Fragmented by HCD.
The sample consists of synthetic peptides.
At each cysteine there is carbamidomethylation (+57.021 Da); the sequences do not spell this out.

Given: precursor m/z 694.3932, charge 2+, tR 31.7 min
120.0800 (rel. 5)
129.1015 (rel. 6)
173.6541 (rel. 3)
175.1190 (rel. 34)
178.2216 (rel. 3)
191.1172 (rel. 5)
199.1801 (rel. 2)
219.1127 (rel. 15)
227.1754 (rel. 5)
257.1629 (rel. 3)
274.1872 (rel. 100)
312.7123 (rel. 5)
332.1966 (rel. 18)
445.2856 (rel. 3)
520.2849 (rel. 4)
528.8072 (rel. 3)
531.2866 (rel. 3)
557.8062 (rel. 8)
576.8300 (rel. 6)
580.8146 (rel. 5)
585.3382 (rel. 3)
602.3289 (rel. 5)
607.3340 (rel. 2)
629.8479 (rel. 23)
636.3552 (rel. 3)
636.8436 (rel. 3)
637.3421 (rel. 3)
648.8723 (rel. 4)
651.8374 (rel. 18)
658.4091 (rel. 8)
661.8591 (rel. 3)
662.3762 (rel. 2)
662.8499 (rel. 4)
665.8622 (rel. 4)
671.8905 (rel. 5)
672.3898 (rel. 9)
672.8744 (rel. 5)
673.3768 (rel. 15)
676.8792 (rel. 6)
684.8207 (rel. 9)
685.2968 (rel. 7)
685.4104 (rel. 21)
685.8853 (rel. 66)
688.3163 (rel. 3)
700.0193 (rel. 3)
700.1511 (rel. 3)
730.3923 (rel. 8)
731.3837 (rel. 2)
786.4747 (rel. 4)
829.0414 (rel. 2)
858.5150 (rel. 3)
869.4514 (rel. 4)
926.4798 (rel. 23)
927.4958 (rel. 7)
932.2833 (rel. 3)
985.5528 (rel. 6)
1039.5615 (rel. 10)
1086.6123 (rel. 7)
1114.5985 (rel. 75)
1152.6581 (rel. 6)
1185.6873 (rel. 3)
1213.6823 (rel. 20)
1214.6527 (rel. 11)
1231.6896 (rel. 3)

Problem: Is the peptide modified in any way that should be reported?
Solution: No, none.

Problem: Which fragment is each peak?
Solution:
y1+ +R	175.1190
y2+ +V	274.1872
y4+ +QE	531.2866
y5+ +A	602.3289
y6+ +Q	730.3923
y9++ +LGR	528.8072
y10++ +L	585.3382
b2+ +FA	219.1127
b3+ +L	332.1966
b4+ +L	445.2856
b6+ +GR	658.4091
b7+ +Q	786.4747
b9+ +AQ	985.5528
b10+ +E	1114.5985
b10++	557.8062
b11+ +V	1213.6823
b11++	607.3340
y2-NH3+	257.1629
y7-NH3+	869.4514
y8-NH3+	926.4798
y9-NH3+	1039.5615
y9-NH3++	520.2849
y10-NH3+	1152.6581
y10-NH3++	576.8300
a2+	191.1172
a10+	1086.6123
parent-NH3++	685.8853
int. LL-CO	199.1801
int. LL	227.1754
Imm-F	120.0800

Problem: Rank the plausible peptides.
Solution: {"FALLGRQAQEVR": "almost certain"}

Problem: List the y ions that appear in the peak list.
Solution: y1, y2, y4, y5, y6, y9 and y10.